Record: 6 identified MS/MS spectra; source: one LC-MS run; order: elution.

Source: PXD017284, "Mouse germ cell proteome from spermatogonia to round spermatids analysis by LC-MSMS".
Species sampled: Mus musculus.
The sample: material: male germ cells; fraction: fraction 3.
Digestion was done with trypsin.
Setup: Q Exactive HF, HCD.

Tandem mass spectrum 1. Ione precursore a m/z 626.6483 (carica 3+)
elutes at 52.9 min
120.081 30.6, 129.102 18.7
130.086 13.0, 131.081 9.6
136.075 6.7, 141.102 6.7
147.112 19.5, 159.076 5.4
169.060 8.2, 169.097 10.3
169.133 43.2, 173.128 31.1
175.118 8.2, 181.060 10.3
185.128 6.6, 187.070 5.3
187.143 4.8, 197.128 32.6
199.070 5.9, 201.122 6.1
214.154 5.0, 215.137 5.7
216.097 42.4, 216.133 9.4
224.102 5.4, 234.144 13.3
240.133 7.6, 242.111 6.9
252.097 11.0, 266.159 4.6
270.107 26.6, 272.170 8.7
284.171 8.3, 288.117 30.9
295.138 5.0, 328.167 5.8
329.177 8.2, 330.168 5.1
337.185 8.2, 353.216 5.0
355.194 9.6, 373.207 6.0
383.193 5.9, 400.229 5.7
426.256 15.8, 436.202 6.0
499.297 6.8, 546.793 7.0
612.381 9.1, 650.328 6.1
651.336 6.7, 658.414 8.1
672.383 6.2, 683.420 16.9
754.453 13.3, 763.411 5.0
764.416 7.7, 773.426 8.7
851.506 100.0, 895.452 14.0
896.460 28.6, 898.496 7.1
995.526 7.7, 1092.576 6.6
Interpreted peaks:
120.081: imm(F)
129.102: y1-H2O
130.086: y1-NH3
147.112: y1
173.128: a2
201.122: b2
266.159: y2-H2O
284.171: y2
672.383: y5
773.426: y6
Best candidate: TVPSQTGGETFTFQIHK [strong]
Molecular formula: C84H128N22O27
Precursor error: -4.7 ppm
Taxon: Mus musculus
Specificity: one end was not made by the enzyme

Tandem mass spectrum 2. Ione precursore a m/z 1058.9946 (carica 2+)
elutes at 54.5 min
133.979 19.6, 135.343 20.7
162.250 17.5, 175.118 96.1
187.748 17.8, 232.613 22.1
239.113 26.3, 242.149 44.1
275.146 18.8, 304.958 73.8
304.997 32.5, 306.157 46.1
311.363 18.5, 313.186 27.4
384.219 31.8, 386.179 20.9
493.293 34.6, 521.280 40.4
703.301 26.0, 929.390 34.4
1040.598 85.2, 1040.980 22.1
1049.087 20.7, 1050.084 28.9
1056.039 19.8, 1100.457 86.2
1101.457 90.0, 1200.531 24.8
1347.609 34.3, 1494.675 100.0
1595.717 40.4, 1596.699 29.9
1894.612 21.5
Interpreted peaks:
175.118: y1
242.149: b3
306.157: y2
313.186: b4
384.219: b5
386.179: int HTF
521.280: b6
703.301: y5
929.390: y7
1100.457: y9
1101.457: y9 iso1
Best candidate: AVAAAHTFFVGNPEHMEMR at M+2 [very strong]
Molecular formula: C93H139N27O26S2
Taxon: Mus musculus

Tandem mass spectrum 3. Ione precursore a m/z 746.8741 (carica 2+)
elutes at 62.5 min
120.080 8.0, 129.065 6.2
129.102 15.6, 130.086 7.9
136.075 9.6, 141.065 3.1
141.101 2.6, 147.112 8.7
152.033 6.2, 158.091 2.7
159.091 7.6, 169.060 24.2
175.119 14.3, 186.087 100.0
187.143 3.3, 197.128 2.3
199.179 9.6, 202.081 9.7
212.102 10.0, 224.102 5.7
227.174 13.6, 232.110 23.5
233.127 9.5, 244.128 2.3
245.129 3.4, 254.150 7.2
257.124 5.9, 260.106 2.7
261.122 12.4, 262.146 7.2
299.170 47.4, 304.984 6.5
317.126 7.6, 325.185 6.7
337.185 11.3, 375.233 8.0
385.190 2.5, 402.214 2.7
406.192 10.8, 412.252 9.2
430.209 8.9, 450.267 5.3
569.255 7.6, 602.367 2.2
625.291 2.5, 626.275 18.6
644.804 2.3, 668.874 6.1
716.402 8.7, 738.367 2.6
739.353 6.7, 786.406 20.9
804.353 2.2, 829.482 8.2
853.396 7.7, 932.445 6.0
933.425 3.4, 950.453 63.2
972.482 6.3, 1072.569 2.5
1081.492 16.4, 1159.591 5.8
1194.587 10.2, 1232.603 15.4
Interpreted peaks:
129.102: y1-H2O
130.086: y1-NH3
136.075: imm(Y)
147.112: y1
158.091: a2
169.060: b2-NH3
186.087: b2
199.179: int IL-CO
212.102: int PN
227.174: int IL
244.128: y2-H2O
245.129: int LM
299.170: b3
325.185: int PNI
406.192: y4
412.252: b4
569.255: y5
626.275: y6
738.367: prec-NH3²⁺
739.353: y7
853.396: y8
932.445: y9-H2O
933.425: y9-NH3
950.453: y9
1081.492: y10
1194.587: y11
Best candidate: GQILMPNIGYGSN[Deamidated]K [strong]
Molecular formula: C65H105N17O21S
Precursor error: -3.7 ppm
Taxon: Mus musculus

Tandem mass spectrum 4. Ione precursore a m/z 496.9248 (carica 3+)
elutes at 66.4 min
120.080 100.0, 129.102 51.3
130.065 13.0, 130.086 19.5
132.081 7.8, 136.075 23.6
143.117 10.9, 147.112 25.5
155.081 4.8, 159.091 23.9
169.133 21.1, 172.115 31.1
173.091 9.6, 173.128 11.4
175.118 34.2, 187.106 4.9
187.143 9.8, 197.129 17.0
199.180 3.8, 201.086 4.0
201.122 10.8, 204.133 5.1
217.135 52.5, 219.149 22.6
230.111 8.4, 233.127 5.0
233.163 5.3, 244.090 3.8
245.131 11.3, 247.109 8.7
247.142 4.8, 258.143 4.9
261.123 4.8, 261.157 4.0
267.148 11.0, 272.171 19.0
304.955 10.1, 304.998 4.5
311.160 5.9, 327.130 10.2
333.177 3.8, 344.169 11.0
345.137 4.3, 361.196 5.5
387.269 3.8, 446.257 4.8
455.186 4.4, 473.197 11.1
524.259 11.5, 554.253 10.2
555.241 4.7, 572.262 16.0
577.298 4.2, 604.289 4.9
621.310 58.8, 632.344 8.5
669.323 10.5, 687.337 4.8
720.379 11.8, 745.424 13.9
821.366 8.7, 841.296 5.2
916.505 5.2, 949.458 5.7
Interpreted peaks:
136.075: imm(Y)
159.091: imm(W)
175.118: y1
244.090: b2
311.160: y4²⁺
327.130: b3-H2O
344.169: y2-NH3
345.137: b3
361.196: y2
455.186: b4-H2O
473.197: b4
524.259: y3
554.253: b5-H2O
555.241: b5-NH3
572.262: b5
604.289: y4-NH3
621.310: y4
669.323: b6
720.379: y5
916.505: y7
Best candidate: QDTQVPVVPYWR at M+1 [very strong]
Molecular formula: C69H102N18O19
Taxon: Mus musculus

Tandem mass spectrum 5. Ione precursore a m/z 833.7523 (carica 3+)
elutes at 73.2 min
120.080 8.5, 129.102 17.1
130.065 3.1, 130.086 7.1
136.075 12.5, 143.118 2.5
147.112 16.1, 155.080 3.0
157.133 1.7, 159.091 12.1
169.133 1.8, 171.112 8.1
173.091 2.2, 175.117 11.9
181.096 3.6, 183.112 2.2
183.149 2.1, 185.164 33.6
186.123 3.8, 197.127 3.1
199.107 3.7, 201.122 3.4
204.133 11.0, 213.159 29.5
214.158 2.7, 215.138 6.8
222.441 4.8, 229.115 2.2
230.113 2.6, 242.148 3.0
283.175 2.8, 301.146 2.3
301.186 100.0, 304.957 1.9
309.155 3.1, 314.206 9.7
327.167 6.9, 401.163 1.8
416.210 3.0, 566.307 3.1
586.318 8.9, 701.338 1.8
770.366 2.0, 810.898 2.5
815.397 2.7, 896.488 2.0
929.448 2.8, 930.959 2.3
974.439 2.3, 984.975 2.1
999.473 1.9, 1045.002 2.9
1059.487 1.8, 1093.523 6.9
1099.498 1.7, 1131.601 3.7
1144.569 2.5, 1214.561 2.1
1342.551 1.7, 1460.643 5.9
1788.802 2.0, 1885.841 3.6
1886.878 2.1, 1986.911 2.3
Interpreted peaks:
129.102: y1-H2O
130.086: y1-NH3
143.118: int GL-CO
147.112: y1
155.080: int PG
159.091: imm(W)
171.112: int GL
181.096: int TP-H2O
183.112: int SI-H2O
185.164: a2
186.123: y2-H2O
197.127: int LT-H2O
199.107: int TP
201.122: int SI
204.133: y2
213.159: b2
215.138: int LT
229.115: int LD
230.113: int TQ
283.175: y3-H2O
301.186: y3
309.155: int PTQ-H2O
314.206: b3
327.167: int PTQ
401.163: int DGLD
416.210: y4
586.318: y6
701.338: y7
815.397: y15²⁺
974.439: y9
1045.002: y19²⁺
1093.523: y20²⁺
Best candidate: VLTPTQVMN[Deamidated]RPSSISWDGLDPGK [strong]
Molecular formula: C109H175N29O36S
Precursor error: -5.0 ppm
Taxon: Mus musculus

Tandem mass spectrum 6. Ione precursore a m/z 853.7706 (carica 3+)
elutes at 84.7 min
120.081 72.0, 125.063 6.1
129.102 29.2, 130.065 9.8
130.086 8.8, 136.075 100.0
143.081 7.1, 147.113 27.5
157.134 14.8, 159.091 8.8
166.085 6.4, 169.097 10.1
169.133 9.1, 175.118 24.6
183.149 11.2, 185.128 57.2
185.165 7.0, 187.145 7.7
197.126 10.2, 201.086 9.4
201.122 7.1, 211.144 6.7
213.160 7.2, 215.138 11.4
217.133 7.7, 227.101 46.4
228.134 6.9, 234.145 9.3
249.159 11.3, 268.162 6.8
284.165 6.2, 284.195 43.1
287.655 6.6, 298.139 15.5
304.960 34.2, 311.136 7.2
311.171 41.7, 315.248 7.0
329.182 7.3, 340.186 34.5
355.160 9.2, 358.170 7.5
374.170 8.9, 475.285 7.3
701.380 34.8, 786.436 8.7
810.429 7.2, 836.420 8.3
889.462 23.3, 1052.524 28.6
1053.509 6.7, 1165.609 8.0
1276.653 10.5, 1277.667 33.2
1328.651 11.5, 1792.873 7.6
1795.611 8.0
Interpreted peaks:
120.081: imm(F)
129.102: y1-H2O
130.086: y1-NH3
136.075: imm(Y)
147.113: y1
157.134: a2
169.097: int PA
185.128: b2
185.165: int LV-CO
201.086: int AE
201.122: int LS
213.160: int LV
227.101: int PE
234.145: y2
284.195: b3
298.139: int PAE
311.171: int QLS-H2O
329.182: int QLS
340.186: int PEI
355.160: int PEQ
475.285: y4
701.380: y6
786.436: b7
889.462: y8
1052.524: y9
1165.609: y10
1328.651: y11
Best candidate: ALVYPEIFPAEYLYSTPEQLSK at M+1 [very strong]
Molecular formula: C122H180N24O36
Taxon: Mus musculus